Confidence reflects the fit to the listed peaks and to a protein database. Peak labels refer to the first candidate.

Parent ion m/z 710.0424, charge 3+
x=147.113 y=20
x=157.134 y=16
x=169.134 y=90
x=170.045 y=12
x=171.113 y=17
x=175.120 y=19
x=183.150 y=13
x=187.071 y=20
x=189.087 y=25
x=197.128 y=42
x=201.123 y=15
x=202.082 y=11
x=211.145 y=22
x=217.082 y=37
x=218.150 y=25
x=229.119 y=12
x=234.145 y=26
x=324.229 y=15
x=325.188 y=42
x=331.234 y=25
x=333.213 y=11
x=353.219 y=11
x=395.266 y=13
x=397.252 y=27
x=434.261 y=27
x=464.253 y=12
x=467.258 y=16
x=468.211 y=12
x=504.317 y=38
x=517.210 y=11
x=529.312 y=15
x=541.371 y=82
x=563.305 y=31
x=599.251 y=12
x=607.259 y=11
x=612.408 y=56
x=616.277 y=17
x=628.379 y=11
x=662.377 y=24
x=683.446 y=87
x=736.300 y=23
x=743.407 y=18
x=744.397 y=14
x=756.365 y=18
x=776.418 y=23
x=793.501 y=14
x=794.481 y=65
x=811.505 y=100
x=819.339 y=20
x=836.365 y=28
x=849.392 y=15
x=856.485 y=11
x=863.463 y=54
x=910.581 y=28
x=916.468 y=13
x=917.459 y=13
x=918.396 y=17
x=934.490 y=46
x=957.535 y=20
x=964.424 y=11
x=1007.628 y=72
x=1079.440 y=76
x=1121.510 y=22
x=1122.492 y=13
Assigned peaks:
y1: 147.113
internal-PV-CO: 169.134
b2: 171.113
internal-PI-CO: 183.150
internal-GE: 187.071
internal-PV: 197.128
y2-NH3: 201.123
internal-PI: 211.145
y2: 218.150
internal-PII: 324.229
internal-PVQ: 325.188
y3: 331.234
internal-AAPI: 353.219
internal-APII: 395.266
internal-PVQAA: 467.258
b5-NH3: 468.211
y10++: 504.317
y5: 541.371
b6-NH3: 599.251
y6: 612.408
b6: 616.277
y7: 683.446
y8-NH3: 794.481
y8: 811.505
b8-NH3: 819.339
b8: 836.365
y9: 910.581
b9-NH3: 918.396
y10: 1007.628
Possible sequences:
#1 VAAENMYGVGEPVQAAPIIAK (99%)
Mods: none; Formula: C95H154N24O29S; Monoisotopic mass: 2127.1034 Da; Explained intensity: 58%; Protein: Titin (Ttn, A2ASS6); Residues: 15646-15666; Taxon: Mus musculus
Likely co-fragmented peptide: SEMKMEIDDLASNVETVSK [z=3] - b2 217.082, y2 234.145, y3 333.213, y4 434.261, y5 563.305, b5 607.259, y6 662.377, b6 736.300, y7 776.418, y9 934.490, b9 1079.440

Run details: This one is from Mus musculus. Digested with trypsin. The instrument was Q Exactive HF, and the fragmentation method was HCD.